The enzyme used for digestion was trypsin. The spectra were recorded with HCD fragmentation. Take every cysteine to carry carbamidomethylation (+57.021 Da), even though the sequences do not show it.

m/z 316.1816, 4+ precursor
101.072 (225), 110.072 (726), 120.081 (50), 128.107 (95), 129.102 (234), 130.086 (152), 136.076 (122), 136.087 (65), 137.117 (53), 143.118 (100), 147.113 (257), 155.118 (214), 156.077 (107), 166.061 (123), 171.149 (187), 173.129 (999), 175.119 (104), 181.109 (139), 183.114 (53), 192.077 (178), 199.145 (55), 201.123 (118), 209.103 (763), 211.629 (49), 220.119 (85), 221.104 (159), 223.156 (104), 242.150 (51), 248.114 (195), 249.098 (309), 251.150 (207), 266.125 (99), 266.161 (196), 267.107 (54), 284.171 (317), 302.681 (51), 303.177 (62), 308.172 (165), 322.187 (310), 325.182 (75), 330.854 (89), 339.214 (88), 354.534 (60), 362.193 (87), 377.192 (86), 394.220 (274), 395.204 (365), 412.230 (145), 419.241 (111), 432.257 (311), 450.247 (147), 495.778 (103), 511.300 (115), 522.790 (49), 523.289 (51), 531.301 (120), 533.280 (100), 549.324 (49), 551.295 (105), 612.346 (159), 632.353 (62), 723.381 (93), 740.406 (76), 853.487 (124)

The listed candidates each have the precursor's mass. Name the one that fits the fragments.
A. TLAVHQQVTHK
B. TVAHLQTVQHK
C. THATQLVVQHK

TVAHLQTVQHK, labeled B. Matched b and y ions by option: 4 for A, 12 for B and 4 for C.

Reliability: 0.99
Peak annotations: 101.072 [Imm-Q], 110.072 [Imm-H], 129.102 [y1-H2O], 130.086 [y1-NH3], 147.113 [y1], 173.129 [a2], 181.109 [internal AH-CO], 183.114 [b2-H2O], 201.123 [b2], 209.103 [internal AH], 223.156 [internal HL-CO], 242.150 [internal LQ], 251.150 [internal HL], 266.125 [internal QH], 266.161 [y2-H2O], 284.171 [y2], 308.172 [internal VAH], 322.187 [internal AHL], 330.854 [y8^3], 354.534 [y9^3], 362.193 [y6-NH3^2], 394.220 [y3-H2O], 395.204 [y3-NH3], 412.230 [y3], 450.247 [internal AHLQ], 495.778 [y8^2], 511.300 [y4], 531.301 [y9^2], 612.346 [y5], 632.353 [b6-H2O], 723.381 [y6-NH3], 740.406 [y6], 853.487 [y7]